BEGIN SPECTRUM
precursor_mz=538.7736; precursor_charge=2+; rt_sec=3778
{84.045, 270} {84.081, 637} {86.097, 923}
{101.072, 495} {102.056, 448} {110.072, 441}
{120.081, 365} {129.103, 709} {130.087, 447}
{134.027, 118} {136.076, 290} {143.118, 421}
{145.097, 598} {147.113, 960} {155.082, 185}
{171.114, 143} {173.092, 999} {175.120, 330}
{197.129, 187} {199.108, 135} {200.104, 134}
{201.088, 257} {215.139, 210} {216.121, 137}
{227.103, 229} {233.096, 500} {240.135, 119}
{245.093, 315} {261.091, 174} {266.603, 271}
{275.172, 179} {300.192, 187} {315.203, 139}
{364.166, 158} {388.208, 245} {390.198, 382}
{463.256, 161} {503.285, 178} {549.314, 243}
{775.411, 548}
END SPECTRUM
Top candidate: TAEPEFINR
Confidence in the match: 0.99
PTMs: none; Elemental formula: C47H73N13O16; Calculated mass: 1075.5298 Da; Error: +2.6 ppm; Backbone bonds with an ion: 4 of 8; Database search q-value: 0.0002; Protein: Cation efflux protein cytoplasmic domain-containing protein (CELE_R02F11.3, Q5ZR77); Protein positions: 398-406; Taxon: Caenorhabditis elegans; Precursor neutral mass: 1075.533 Da; Order taken from the database: T1-A2, P4-E5, F6-N8
Fragment ions:
y1	175.120
y4	549.314
y6	775.411
y6++	388.208
b2	173.092
b2-H2O	155.082
a2	145.097
Imm-E-H2O	84.045
Imm-L/I	86.097
Imm-E	102.056
Imm-F	120.081

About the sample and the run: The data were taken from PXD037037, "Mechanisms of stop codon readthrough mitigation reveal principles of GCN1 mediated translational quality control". The study's record names Caenorhabditis elegans and Homo sapiens. The proteins were cleaved with trypsin. Precursors were fragmented using HCD; instrument: Q Exactive HF.